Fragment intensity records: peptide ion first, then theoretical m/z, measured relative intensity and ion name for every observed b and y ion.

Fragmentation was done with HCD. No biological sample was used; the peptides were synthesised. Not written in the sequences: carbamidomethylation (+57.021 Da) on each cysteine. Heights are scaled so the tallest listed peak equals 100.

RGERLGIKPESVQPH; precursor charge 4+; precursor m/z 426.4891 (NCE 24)
156.077 86 y1
240.632 4 y4²⁺
250.140 15 b4²⁺
253.130 77 y2
336.542 24 b9³⁺
343.172 5 b3
379.556 38 b10³⁺
381.188 10 y3
391.735 39 b7²⁺
397.196 55 y7²⁺
408.567 18 b11³⁺
441.589 26 b12³⁺
454.261 13 y12³⁺
455.783 100 b8²⁺
480.257 13 y4
484.276 62 b13³⁺
516.283 5 y14³⁺
516.627 43 b14³⁺
546.296 4 y10²⁺
567.289 51 y5
568.830 17 b10²⁺
612.346 8 b11²⁺
661.881 16 b12²⁺
696.331 10 y6
725.910 31 b13²⁺
793.384 8 y7

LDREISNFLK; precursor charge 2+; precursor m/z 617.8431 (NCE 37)
147.113 43 y1
229.118 2 b2
260.197 21 y2
314.177 1 b5²⁺
357.693 1 b6²⁺
385.219 5 b3
407.265 4 y3
414.714 5 b7²⁺
488.248 4 b8²⁺
503.788 6 y8²⁺
514.262 6 b4
521.308 1 y4
561.301 1 y9²⁺
608.340 3 y5
627.346 8 b5
714.378 11 b6
721.424 2 y6
828.421 100 b7
850.467 2 y7
975.489 52 b8
1006.568 1 y8
1088.573 11 b9

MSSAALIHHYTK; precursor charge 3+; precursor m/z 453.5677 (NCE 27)
147.113 24 y1
219.080 11 b2
248.160 9 y2
399.716 4 y6²⁺
411.224 12 y3
456.259 9 y7²⁺
491.777 20 y8²⁺
527.296 21 y9²⁺
548.283 19 y4
570.812 57 y10²⁺
614.328 100 y11²⁺
685.342 31 y5
798.426 29 y6
911.510 10 y7
982.547 9 y8

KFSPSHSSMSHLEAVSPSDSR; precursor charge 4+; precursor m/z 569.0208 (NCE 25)
262.151 47 y2
281.135 36 y5²⁺
324.651 22 y6²⁺
342.677 10 b6²⁺
386.193 9 b7²⁺
405.185 14 b11³⁺
442.880 9 b12³⁺
464.210 12 y4
485.894 60 b13³⁺
509.573 100 b14³⁺
542.596 27 b15³⁺
561.263 94 y5
571.607 38 b16³⁺
607.275 31 b11²⁺
637.627 10 y18³⁺
648.295 85 y6
663.817 11 b12²⁺
666.638 20 y19³⁺
700.321 3 b20³⁺
715.660 57 y20³⁺
728.338 18 b13²⁺
747.363 30 y7
751.849 12 y14²⁺
763.856 50 b14²⁺
795.365 25 y15²⁺
813.391 30 b15²⁺
818.400 34 y8
856.907 30 b16²⁺
947.443 25 y9

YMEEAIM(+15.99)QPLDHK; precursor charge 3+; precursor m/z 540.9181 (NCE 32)
147.113 24 y1
284.172 44 y2
295.111 7 b2
305.171 10 y5²⁺
399.199 13 y3
499.260 6 y8²⁺
512.283 5 y4
534.779 6 y9²⁺
609.336 100 y5
624.233 8 b5
663.822 10 y11²⁺
729.342 10 y12²⁺
737.394 5 y6
884.429 13 y7
997.514 5 y8
1068.551 5 y9

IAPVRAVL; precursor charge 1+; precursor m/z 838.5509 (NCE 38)
185.128 10 b2
282.181 21 b3
381.250 6 b4
458.309 10 y4
537.351 43 b5
557.377 3 y5
608.388 13 b6
654.430 19 y6
707.456 10 b7
725.467 100 y7

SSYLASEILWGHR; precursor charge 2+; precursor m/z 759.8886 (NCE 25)
175.071 1 b2
175.119 11 y1
312.178 9 y2
338.135 50 b3
369.199 46 y3
451.219 24 b4
499.264 6 y8²⁺
522.256 17 b5
534.783 13 y9²⁺
555.279 49 y4
591.325 30 y10²⁺
609.288 4 b6
668.363 44 y5
672.857 34 y11²⁺
716.373 6 y12²⁺
738.330 11 b7
781.447 38 y6
851.415 13 b8
910.489 27 y7
964.499 10 b9
997.521 100 y8
1068.558 99 y9
1150.578 5 b10
1181.643 27 y10
1207.599 2 b11
1344.658 8 b12
1344.706 8 y11

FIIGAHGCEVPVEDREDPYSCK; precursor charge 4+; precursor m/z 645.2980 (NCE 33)
147.113 42 y1
261.160 50 b2
307.143 67 y2
374.244 2 b3
394.175 54 y3
498.889 4 y12³⁺
527.735 9 y8²⁺
557.239 7 y4
585.248 17 y9²⁺
649.770 9 y10²⁺
654.292 100 y5
692.963 28 y17³⁺
696.383 2 b7
699.304 8 y11²⁺
716.642 5 y18³⁺
735.649 12 y19³⁺
747.830 43 y12²⁺
773.344 29 y20³⁺
797.364 10 y13²⁺
856.413 3 b8
861.886 3 y14²⁺
941.901 4 y15²⁺
962.947 5 b17²⁺
970.412 16 y16²⁺
985.456 11 b9
1038.941 4 y17²⁺
1054.462 4 y8
1169.489 3 y9
1298.532 5 y10

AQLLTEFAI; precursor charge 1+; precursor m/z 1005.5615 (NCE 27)
200.103 45 b2
313.187 100 b3
350.207 13 y3
426.271 19 b4
527.319 18 b5
580.298 10 y5
656.361 36 b6
803.430 35 b7
874.467 33 b8

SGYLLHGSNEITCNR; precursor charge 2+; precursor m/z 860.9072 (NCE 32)
175.119 12 y1
308.124 55 b3
421.208 26 b4
449.193 3 y3
534.292 8 b5
550.240 11 y4
594.265 58 y10²⁺
650.807 14 y11²⁺
663.324 8 y5
671.351 14 b6
707.349 5 y12²⁺
728.373 4 b7
788.880 5 y13²⁺
792.367 4 y6
817.391 4 y14²⁺
906.410 14 y7
993.442 16 y8
1050.463 100 y9
1058.490 6 b10
1171.574 6 b11
1187.522 71 y10
1300.606 23 y11
1413.690 3 y12

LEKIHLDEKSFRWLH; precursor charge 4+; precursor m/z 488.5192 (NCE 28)
156.077 75 y1
243.134 30 b2
269.161 2 y2
311.190 9 b5²⁺
325.184 1 y7³⁺
367.732 5 b6²⁺
368.198 4 y8³⁺
371.229 8 b3
379.708 1 y5²⁺
406.540 1 y9³⁺
423.224 6 y6²⁺
425.245 8 b7²⁺
444.235 17 y10³⁺
455.240 1 y3
487.272 12 y7²⁺
489.766 2 b8²⁺
489.921 25 y11³⁺
499.612 2 b12³⁺
527.616 21 y12³⁺
551.793 23 y8²⁺
553.814 1 b9²⁺
561.639 5 b13³⁺
570.314 100 y13³⁺
599.333 14 b14³⁺
609.307 25 y9²⁺
611.341 1 y4
613.328 89 y14³⁺
621.372 10 b5
665.849 20 y10²⁺
734.378 20 y11²⁺
758.410 1 y5
790.920 10 y12²⁺
841.954 6 b13²⁺
845.442 4 y6
849.483 3 b7
973.537 1 y7
1102.579 1 y8
1217.606 1 y9

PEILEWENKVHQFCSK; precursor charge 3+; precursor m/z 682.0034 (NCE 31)
147.113 36 y1
227.103 100 b2
234.145 9 y2
340.187 33 b3
394.175 26 y3
403.684 8 y6²⁺
453.271 9 b4
541.244 14 y4
574.287 10 y9²⁺
731.848 27 y11²⁺
796.370 35 y12²⁺
806.361 34 y6
852.912 53 y13²⁺
897.435 30 b7
905.430 8 y7
909.454 53 y14²⁺
973.975 25 y15²⁺
1147.568 11 y9